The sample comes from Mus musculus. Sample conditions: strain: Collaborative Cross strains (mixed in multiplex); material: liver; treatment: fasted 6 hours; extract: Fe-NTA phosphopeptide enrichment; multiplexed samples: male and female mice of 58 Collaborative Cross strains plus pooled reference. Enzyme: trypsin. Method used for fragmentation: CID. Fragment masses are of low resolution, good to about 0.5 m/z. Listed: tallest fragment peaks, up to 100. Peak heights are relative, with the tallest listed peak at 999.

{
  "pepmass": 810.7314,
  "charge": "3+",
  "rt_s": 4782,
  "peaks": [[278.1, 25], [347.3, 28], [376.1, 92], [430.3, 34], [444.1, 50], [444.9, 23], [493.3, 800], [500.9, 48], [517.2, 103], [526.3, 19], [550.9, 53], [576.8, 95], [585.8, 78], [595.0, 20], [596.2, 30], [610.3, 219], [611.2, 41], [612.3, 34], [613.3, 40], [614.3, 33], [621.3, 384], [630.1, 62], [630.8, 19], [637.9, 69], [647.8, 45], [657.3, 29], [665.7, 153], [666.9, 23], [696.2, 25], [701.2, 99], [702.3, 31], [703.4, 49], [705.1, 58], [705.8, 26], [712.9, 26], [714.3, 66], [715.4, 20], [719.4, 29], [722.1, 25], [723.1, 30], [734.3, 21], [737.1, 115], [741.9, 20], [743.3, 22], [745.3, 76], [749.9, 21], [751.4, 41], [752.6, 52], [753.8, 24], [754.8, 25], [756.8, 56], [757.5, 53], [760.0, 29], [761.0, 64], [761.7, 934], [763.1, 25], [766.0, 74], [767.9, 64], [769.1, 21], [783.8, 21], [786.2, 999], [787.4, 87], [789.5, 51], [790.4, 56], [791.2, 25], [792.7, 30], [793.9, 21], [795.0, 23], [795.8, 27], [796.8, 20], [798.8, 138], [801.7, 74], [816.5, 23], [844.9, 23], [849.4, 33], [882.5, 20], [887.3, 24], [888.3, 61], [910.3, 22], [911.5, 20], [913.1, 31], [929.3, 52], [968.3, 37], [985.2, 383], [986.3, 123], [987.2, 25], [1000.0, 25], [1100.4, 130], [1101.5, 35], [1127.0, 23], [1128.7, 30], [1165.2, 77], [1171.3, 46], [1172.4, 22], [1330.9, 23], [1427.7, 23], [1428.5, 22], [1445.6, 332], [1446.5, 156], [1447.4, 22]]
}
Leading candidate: [+229.1629]-SLSPSPDSSTAADPPT[+79.9663]PPQLR
Conf.: very strong, 99%
Close rivals: n/a
Elemental formula: C98[13C]4H166N26[15N]O39P | Monoisotopic mass: 2429.1678 Da | Precursor error: +1.9 ppm | Matched intensity: 39% | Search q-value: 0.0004 | Organism: Mus musculus | Observed mass: 2429.172 Da
Peak annotations:
430.3: b2
493.3: y8^2
517.2: b3
596.2: b4-18
610.3: y5
611.2: y5 iso1
621.3: b11-18^2
665.7: b12^2
701.2: b5
702.3: b5 iso1
790.4: y7-98
887.3: y8-98
888.3: y7
910.3: b17-98^2
968.3: y8-17
985.2: y8
986.3: y8 iso1
1100.4: y9
1101.5: y9 iso1
1445.6: b13
1446.5: b13 iso1